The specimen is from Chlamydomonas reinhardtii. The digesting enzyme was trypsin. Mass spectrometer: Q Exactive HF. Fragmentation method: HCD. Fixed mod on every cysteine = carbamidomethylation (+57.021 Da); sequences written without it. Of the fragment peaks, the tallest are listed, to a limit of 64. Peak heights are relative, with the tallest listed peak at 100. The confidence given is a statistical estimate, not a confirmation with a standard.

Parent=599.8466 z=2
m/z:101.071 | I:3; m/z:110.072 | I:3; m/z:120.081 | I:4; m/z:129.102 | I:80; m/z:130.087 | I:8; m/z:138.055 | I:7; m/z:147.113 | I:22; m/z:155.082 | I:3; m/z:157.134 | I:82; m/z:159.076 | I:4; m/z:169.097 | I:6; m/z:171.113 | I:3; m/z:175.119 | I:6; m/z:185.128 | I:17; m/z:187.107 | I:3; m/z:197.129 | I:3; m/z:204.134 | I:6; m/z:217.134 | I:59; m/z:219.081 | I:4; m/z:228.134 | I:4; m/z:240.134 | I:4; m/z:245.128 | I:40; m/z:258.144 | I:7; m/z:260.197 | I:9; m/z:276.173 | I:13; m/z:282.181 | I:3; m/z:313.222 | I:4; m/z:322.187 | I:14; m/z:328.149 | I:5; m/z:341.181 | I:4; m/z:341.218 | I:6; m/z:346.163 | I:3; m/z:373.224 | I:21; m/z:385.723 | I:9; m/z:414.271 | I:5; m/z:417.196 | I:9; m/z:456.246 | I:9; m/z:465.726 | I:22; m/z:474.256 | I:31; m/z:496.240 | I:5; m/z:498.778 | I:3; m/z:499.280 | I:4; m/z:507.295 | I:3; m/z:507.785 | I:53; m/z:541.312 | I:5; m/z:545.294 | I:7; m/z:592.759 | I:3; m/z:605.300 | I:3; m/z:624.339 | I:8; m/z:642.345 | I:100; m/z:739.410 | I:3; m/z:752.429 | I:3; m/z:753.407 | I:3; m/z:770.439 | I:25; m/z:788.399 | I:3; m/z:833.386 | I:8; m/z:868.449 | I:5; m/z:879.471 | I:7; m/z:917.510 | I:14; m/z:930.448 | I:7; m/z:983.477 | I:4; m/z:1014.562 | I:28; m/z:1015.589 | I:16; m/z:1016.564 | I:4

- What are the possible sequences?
  ALPFKPAPTEK
Confidence in the match: very high, 99%
Other candidates: nothing close

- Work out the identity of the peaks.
  642.345 (y6), 157.134 (a2), 129.102 (y1-H2O), 217.134 (int. PF-CO), 507.785 (y9++), 245.128 (int. PF), 474.256 (y4), 1014.562 (y9), 770.439 (y7), 147.113 (y1), 373.224 (int. PFK), 185.128 (b2), 917.510 (y8), 276.173 (int. FK), 456.246 (y4-H2O), 385.723 (y7++), 130.087 (y1-NH3), 624.339 (y6-H2O), 545.294 (y5), 258.144 (y2-H2O), 169.097 (int. PA), 496.240 (int. PAPTE), 328.149 (int. PTE), 541.312 (int. PFKPA), 120.081 (Imm-F), 499.280 (y9-H2O++ isotope), 753.407 (y7-NH3), 498.778 (y9-H2O++), 752.429 (y7-H2O), 282.181 (b3)

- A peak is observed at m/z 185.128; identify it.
  Identity of m/z 185.128: b2 - the first 2 residues (AL), charge 1+.

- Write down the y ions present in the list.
  y1, y4, y5, y6, y7, y8 and y9.